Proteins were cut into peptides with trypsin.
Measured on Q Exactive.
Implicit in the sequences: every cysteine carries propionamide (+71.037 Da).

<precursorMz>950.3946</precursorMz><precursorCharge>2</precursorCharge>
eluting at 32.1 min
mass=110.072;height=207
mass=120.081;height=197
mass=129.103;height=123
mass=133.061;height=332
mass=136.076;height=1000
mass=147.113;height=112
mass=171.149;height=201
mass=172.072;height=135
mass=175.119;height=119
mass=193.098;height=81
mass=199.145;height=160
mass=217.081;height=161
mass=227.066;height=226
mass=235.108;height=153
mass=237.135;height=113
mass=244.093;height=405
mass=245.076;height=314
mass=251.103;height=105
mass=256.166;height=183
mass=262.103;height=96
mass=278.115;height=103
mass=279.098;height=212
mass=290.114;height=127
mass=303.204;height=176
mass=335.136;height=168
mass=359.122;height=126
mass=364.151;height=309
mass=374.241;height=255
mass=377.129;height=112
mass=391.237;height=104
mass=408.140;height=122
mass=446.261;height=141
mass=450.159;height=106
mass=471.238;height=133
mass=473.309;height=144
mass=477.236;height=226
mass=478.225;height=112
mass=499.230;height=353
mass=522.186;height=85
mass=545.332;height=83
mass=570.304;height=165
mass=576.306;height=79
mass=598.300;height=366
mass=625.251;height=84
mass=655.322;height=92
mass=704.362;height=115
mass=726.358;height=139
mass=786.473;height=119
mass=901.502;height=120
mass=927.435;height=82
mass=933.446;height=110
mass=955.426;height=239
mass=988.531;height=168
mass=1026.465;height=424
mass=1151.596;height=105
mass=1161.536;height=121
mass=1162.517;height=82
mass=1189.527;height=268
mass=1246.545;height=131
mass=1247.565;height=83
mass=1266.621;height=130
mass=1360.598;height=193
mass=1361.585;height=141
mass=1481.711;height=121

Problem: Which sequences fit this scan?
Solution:
  FDVHVGANDAYGNYDEN 99%

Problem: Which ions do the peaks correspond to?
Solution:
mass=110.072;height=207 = imm(H)
mass=120.081;height=197 = imm(F)
mass=129.103;height=123 = none
mass=133.061;height=332 = y1
mass=136.076;height=1000 = imm(Y)
mass=147.113;height=112 = none
mass=171.149;height=201 = none
mass=172.072;height=135 = internal GN
mass=175.119;height=119 = none
mass=193.098;height=81 = none
mass=199.145;height=160 = none
mass=217.081;height=161 = none
mass=227.066;height=226 = none
mass=235.108;height=153 = a2
mass=237.135;height=113 = internal VH
mass=244.093;height=405 = y2-H2O
mass=245.076;height=314 = y2-NH3
mass=251.103;height=105 = internal YD-CO
mass=256.166;height=183 = none
mass=262.103;height=96 = y2
mass=278.115;height=103 = internal NY
mass=279.098;height=212 = internal YD
mass=290.114;height=127 = none
mass=303.204;height=176 = none
mass=335.136;height=168 = internal YGN
mass=359.122;height=126 = y3-H2O
mass=364.151;height=309 = none
mass=374.241;height=255 = none
mass=377.129;height=112 = y3
mass=391.237;height=104 = none
mass=408.140;height=122 = internal YDE
mass=446.261;height=141 = none
mass=450.159;height=106 = none
mass=471.238;height=133 = a4
mass=473.309;height=144 = none
mass=477.236;height=226 = none
mass=478.225;height=112 = none
mass=499.230;height=353 = b4
mass=522.186;height=85 = y4-H2O
mass=545.332;height=83 = none
mass=570.304;height=165 = a5
mass=576.306;height=79 = none
mass=598.300;height=366 = b5
mass=625.251;height=84 = none
mass=655.322;height=92 = b6
mass=704.362;height=115 = none
mass=726.358;height=139 = b7
mass=786.473;height=119 = none
mass=901.502;height=120 = none
mass=927.435;height=82 = a9
mass=933.446;height=110 = none
mass=955.426;height=239 = b9
mass=988.531;height=168 = none
mass=1026.465;height=424 = b10
mass=1151.596;height=105 = none
mass=1161.536;height=121 = a11
mass=1162.517;height=82 = none
mass=1189.527;height=268 = b11
mass=1246.545;height=131 = b12
mass=1247.565;height=83 = none
mass=1266.621;height=130 = none
mass=1360.598;height=193 = b13
mass=1361.585;height=141 = none
mass=1481.711;height=121 = none

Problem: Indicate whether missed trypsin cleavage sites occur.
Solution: No missed sites.

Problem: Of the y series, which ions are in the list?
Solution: y1, y2 and y3.

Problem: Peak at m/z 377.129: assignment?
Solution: m/z 377.129: y3, the last 3 residues (DEN), charge 1+.